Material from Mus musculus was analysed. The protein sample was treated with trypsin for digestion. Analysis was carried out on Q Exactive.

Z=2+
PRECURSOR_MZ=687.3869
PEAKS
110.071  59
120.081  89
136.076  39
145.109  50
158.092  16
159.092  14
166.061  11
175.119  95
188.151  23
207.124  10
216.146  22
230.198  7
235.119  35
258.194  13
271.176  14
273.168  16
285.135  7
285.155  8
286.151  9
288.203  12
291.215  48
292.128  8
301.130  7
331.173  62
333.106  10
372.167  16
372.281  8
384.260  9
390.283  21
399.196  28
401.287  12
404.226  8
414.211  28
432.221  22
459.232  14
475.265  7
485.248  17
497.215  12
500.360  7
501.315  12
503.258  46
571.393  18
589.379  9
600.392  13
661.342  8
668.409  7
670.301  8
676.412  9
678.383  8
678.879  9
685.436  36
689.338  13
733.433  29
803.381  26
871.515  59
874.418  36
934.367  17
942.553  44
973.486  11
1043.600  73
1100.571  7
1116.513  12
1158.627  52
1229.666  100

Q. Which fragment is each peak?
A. 175.119 (y1 +R) | 288.203 (y2 +L) | 401.287 (y3 +L) | 500.360 (y4 +V) | 571.393 (y5 +A) | 685.436 (y6 +N) | 871.515 (y7 +W) | 942.553 (y8 +A) | 1043.600 (y9 +T) | 1158.627 (y10 +D) | 216.146 (b1 +[iTRAQ4plex]-A) | 331.173 (b2 +D) | 432.221 (b3 +T) | 503.258 (b4 +A) | 689.338 (b5 +W) | 803.381 (b6 +N) | 874.418 (b7 +A) | 973.486 (b8 +V) | 158.092 (y1-NH3) | 271.176 (y2-NH3) | 384.260 (y3-NH3) | 668.409 (y6-NH3) | 414.211 (b3-H2O) | 485.248 (b4-H2O) | 188.151 (a1) | 404.226 (a3) | 475.265 (a4) | 661.342 (a5) | 678.383 (precursor-H2O++) | 678.879 (precursor-NH3++) | 285.155 (NAV internal) | 301.130 (WN internal) | 372.167 (AWN internal) | 159.092 (imm. W) | 145.109 (cleaved tag)

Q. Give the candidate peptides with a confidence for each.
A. [iTRAQ4plex]-ADTAWNAVLLR
P(correct): 0.99

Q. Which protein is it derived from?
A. UDP-glucose 4-epimerase (Gale, Q8R059), residues 173 to 183.